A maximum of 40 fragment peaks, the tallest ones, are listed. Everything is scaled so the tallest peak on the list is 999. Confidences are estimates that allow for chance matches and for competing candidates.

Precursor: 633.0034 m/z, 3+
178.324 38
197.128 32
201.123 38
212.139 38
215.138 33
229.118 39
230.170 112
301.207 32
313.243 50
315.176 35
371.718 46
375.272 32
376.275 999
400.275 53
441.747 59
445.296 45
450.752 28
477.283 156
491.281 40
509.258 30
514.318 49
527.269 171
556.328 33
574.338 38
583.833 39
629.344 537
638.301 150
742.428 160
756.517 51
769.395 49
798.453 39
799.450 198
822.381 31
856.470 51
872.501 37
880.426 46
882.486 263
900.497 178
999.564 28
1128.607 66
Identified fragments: 201.123 TV internal, 229.118 DL internal, 230.170 cleaved tag, 301.207 b1, 376.275 y1, 400.275 b2, 509.258 y2-H2O, 514.318 b3, 527.269 y2, 629.344 b4, 638.301 y3-H2O, 742.428 b5, 769.395 y4, 799.450 b6, 872.501 a7, 880.426 y5-H2O, 882.486 b7-H2O, 900.497 b7, 999.564 b8, 1128.607 b9
Best candidate: [+229.1629]-AVNDLGTVEIEC[+47.9847]K[+229.1629] - 0.90
Mods: a TMT 6/10/11-plex tag on the N-terminus, trioxidation on C12 and a TMT 6/10/11-plex tag on K13
Error: -1.7 ppm
Source protein: Myosin-binding protein C, slow-type (Mybpc1, A0A571BEN1)
Precursor neutral mass: 1895.988 Da

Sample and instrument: The sample material stems from Mus musculus. The sample: strain: C57BL/6J; material: quadriceps muscle; extract: TiO2 phosphopeptide enrichment (acetyl-lysine flow-through); sex: female; mixed groups: young, aged, aged + Corylin, pooled reference. The digestion used trypsin. Measurements were performed with Orbitrap Fusion Lumos as the instrument.